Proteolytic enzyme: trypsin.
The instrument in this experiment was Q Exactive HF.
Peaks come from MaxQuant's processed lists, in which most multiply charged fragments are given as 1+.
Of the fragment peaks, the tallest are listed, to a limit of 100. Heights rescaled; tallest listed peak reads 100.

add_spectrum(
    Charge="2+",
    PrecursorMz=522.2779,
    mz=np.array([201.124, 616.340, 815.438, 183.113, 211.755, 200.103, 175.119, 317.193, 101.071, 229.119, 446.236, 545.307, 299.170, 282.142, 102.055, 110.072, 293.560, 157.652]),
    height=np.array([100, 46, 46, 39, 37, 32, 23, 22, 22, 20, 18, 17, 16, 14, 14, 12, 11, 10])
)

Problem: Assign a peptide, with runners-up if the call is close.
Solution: EVAQAVEAAR - 0.99

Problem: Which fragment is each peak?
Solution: 101.071 -> Imm-Q | 102.055 -> a1 | 175.119 -> y1 | 200.103 -> int AQ | 201.124 -> a2 | 229.119 -> b2 | 282.142 -> b3-H2O | 299.170 -> int VAQ | 317.193 -> y3 | 446.236 -> y4 | 545.307 -> y5 | 616.340 -> y6 | 815.438 -> y8

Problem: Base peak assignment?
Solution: The ion observed at m/z 201.124 is a2. It represents the first 2 residues (EV), charge 1+, minus CO.

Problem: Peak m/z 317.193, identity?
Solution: m/z 317.193 is identified as y3, representing the last 3 residues (AAR), charge 1+.

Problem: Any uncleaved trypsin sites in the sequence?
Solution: It has none.

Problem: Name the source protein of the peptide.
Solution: Fumarate hydratase (PHG177, Q7WXF7), residues 61 to 70.